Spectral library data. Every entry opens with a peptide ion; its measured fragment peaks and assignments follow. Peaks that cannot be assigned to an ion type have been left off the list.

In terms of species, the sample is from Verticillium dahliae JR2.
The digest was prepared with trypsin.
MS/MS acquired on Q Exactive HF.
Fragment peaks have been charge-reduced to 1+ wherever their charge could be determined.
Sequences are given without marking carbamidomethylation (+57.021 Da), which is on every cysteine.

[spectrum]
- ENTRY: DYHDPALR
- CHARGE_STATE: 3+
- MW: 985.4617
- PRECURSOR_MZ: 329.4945
mz|height|Annotation
70.066|535|immonium P
86.097|503|immonium L/I
88.040|257|a1
110.072|223|immonium H
136.076|95|immonium Y
158.093|95|y1-NH3
169.098|38|internal-PA
175.119|498|y1
228.650|65|y4++
251.103|112|a2
253.094|292|internal-HD
270.193|60|y2-H2O
271.176|165|y2-NH3
288.204|999|y2
301.129|100|internal-YH
359.241|334|y3
398.144|77|b3-H2O
416.158|201|b3
456.293|535|y4
513.170|73|b4-H2O
531.184|343|b4
571.321|51|y5
708.380|124|y6
Confidence in the match: 99%

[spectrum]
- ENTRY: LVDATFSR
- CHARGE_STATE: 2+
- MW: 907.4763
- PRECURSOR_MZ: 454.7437
mz|height|Annotation
72.081|514|immonium V
86.097|865|immonium L/I
120.081|151|immonium F
158.094|27|y1-NH3
175.119|139|y1
185.165|995|a2
213.160|200|b2
245.124|21|y2-NH3
328.186|57|b3
392.192|28|y3-NH3
409.219|32|y3
510.266|147|y4
581.307|316|y5
696.331|999|y6
795.394|94|y7
Confidence in the match: 99%

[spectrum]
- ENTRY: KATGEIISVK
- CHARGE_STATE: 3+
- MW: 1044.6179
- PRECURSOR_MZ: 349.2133
mz|height|Annotation
84.045|52|immonium E-H2O
84.081|430|immonium K-NH3
86.097|999|immonium L/I
102.055|129|immonium E
129.102|375|y1-H2O
130.087|255|y1-NH3
147.113|490|y1
159.077|28|internal-TG
183.113|30|b2-NH3
200.140|34|b2
201.124|48|internal-IS
246.181|162|y2
288.119|51|internal-TGE
333.213|506|y3
358.208|66|b4
446.299|318|y4
459.259|36|a5
469.240|49|b5-H2O
487.253|265|b5
559.379|46|y5
600.335|185|b6
Confidence in the match: 99%